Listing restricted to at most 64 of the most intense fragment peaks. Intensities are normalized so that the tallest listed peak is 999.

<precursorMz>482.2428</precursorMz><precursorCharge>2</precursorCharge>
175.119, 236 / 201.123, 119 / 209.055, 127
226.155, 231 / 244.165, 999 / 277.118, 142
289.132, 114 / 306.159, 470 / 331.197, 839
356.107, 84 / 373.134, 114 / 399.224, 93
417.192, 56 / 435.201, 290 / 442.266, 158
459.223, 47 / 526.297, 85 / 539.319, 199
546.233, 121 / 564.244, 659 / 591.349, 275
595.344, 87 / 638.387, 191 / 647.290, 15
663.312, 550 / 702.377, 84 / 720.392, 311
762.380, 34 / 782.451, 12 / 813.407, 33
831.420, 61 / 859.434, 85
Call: DQEFISPK [confident]
Precursor mass error: +0.1 ppm | Intensity explained: 43% | Backbone bonds with an ion: 4 of 7 | Protein match: LOW QUALITY PROTEIN: complement factor I (cfi, A0ABM3EF61) | Position in protein: 398-405 | Measured neutral mass: 962.471 Da
Peak identities: 226.155 y2-H2O, 244.165 y2, 331.197 y3, 356.107 b3-NH3, 373.134 b3, 591.349 y5, 702.377 y6-H2O, 720.392 y6, 831.420 y7-NH3

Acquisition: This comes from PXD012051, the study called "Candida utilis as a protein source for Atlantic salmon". Species: Salmo salar. Sample details: material: blood plasma. Proteolysis: trypsin. Measured on Q Exactive.